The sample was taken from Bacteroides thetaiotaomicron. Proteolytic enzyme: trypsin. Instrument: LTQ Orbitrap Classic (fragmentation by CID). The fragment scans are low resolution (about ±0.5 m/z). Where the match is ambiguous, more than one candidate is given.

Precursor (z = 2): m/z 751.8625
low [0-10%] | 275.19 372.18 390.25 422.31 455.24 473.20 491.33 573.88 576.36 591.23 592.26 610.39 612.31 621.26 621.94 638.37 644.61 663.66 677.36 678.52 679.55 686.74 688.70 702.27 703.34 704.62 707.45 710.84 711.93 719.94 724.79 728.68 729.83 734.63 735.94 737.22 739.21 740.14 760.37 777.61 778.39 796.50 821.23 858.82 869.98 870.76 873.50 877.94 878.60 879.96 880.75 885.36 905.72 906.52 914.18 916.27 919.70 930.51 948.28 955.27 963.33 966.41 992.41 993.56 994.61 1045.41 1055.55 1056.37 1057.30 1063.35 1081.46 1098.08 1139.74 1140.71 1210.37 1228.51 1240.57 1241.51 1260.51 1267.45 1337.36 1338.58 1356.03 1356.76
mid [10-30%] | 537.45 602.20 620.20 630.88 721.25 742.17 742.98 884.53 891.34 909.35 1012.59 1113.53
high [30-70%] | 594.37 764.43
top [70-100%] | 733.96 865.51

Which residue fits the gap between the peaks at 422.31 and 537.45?
Observed 115.14, residue mass 115.03, matched to aspartate (D).

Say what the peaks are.
275.19	y3
372.18	b3-H2O
390.25	b3
422.31	y4
473.20	b4-H2O
537.45	y5
594.37	y6
620.20	b5-H2O
621.26	b5-H2O iso1
630.88	y12^2+
638.37	b5
707.45	y7
721.25	b6-H2O
739.21	b6
740.14	b6 iso1
764.43	y8
778.39	b7-H2O
865.51	y9
966.41	b9
1012.59	y10
1081.46	b10
1113.53	y11
1228.51	b11
1338.58	b13-H2O

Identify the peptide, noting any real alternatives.
1) EIM[Oxidation]TFTGLGDFGAK (confidence 0.99)

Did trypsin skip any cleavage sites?
There are none.

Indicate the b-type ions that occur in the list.
b3, b5, b6, b9, b10 and b11.

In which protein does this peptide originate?
Bacterodales T6SS protein TssB (ERS852511_03992, A0A174SYS8), residues 77 to 90.